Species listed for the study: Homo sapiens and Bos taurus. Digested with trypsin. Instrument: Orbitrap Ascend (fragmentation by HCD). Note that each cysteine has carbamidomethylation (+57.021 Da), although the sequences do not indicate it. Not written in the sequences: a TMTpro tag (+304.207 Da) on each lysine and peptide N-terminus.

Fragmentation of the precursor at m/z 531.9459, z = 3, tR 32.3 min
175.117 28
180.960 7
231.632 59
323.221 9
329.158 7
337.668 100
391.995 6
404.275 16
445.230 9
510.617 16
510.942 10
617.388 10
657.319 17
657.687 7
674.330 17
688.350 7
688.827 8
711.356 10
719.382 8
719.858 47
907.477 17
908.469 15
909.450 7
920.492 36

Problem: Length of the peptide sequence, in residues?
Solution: It has 11 residues.

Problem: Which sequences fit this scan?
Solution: VVNTSDPDMRR
Confidence: 0.98

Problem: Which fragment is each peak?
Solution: 175.117: y1; 231.632: y3 2+; 674.330: y5; 337.668: y5 2+; 404.275: b1; 617.388: b3; 920.492: b6; 445.230: y3-NH3; 329.158: y5-NH3 2+

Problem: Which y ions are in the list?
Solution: y1, y3 and y5.

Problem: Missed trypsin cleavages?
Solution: No cut occurred after R10, so the count is 1.

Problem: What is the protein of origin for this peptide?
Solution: Endoplasmic reticulum membrane protein complex subunit 7 (EMC7, Q9NPA0, Homo sapiens), residues 182 to 192 (other genes whose proteins hold it: 1).

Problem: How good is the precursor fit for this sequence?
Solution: Error -6.7 ppm vs. calculated m/z 531.9495.